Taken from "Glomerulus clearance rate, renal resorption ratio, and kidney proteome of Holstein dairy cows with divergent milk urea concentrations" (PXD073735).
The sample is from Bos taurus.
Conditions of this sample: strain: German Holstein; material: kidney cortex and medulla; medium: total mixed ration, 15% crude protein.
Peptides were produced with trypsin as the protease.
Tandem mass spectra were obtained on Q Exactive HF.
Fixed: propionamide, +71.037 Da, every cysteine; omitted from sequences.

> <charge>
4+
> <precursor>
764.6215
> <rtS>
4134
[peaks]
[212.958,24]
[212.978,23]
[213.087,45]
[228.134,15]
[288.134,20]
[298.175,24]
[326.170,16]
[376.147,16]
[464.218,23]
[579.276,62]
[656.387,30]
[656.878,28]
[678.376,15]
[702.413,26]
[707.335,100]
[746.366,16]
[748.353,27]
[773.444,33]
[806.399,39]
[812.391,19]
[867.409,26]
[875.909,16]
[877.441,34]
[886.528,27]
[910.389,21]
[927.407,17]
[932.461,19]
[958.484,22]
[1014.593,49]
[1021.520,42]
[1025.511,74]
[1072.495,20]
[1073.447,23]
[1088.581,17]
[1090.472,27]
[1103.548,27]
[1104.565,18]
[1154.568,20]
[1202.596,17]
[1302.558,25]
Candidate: GVMTTGSDTGVSVIQAHDVQNPLHFGEMK (90%)
Elemental formula: C130H207N37O44S2; Error: +1.0 ppm; Cleavages seen: 8 of 28; Organism: Bos taurus; Measured neutral mass: 3054.457 Da; Order not fixed by the main ion series: G1-M3, T4-T9, G10-V11, S12-V13, Q15-N21, P22-L23, H24-F25, G26-K29
Fragment annotation:
y4	464.218
y6	748.353
y8	958.484
y15^2	875.909
y16^2	932.461
y18^2	1025.511
y20^2	1103.548
b3	288.134
b23^2	1154.568
y15-NH3^2	867.409
y22-H2O^2	1202.596
b17-H2O^2	812.391